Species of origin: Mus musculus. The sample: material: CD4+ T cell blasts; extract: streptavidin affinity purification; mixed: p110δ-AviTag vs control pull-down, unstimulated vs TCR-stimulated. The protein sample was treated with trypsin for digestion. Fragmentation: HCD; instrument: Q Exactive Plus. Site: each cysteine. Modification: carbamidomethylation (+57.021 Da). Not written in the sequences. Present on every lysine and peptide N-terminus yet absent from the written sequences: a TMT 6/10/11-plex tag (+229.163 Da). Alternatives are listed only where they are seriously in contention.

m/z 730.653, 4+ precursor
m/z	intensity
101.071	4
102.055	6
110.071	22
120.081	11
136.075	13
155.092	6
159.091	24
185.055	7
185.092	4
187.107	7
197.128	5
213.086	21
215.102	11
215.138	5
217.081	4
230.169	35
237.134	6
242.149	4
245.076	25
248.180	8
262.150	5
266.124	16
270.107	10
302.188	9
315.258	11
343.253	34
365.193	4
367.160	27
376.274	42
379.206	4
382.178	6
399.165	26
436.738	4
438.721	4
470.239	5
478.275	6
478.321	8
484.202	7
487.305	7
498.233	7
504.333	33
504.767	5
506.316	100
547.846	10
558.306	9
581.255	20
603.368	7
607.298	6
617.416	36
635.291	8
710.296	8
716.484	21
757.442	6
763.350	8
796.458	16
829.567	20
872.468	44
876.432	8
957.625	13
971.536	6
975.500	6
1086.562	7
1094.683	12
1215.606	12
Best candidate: LYPPGDVDEIPDWVHQLVIQK (firm)
Mods: only the fixed ones | Chemical formula: C131[13C]8H213N29[15N]2O37 | Share of listed intensity explained: 87% | Cleavages seen: 16 of 20 | From protein: RNA demethylase ALKBH5 (Alkbh5, Q3TSG4) | Protein positions: 156-176 | Taxon: Mus musculus | Order not shown by the fragments: P4-G5, P11-V14
Assigned peaks:
101.071	4	imm Q
102.055	6	imm E
110.071	22	imm H
120.081	11	unassigned
136.075	13	imm Y
155.092	6	unassigned
159.091	24	imm W
185.055	7	unassigned
185.092	4	int(PD-CO)
187.107	7	int(DV-CO)
197.128	5	unassigned
213.086	21	int(PD)
215.102	11	int(DV)
215.138	5	unassigned
217.081	4	int(DE-CO)
230.169	35	whole tag
237.134	6	int(VH)
242.149	4	int(QL)
245.076	25	int(DE)
248.180	8	unassigned
262.150	5	unassigned
266.124	16	int(HQ)
270.107	10	int(PGD)
302.188	9	unassigned
315.258	11	a1
343.253	34	b1
365.193	4	int(VHQ)
367.160	27	int(PPGD)
376.274	42	y1
379.206	4	int(HQL)
382.178	6	unassigned
399.165	26	int(PDW)
436.738	4	unassigned
438.721	4	unassigned
470.239	5	unassigned
478.275	6	int(VHQL)
478.321	8	a2
484.202	7	int(PGDVD)
487.305	7	y2-NH3
498.233	7	int(PDWV)
504.333	33	y2
504.767	5	unassigned
506.316	100	b2
547.846	10	y7^2+
558.306	9	unassigned
581.255	20	int(PPGDVD)
603.368	7	b3
607.298	6	unassigned
617.416	36	y3
635.291	8	int(PDWVH)
710.296	8	unassigned
716.484	21	y4
757.442	6	b5
763.350	8	int(PDWVHQ)
796.458	16	y11^2+
829.567	20	y5
872.468	44	b6
876.432	8	unassigned
957.625	13	y6
971.536	6	b7
975.500	6	unassigned
1086.562	7	b8
1094.683	12	y7
1215.606	12	b9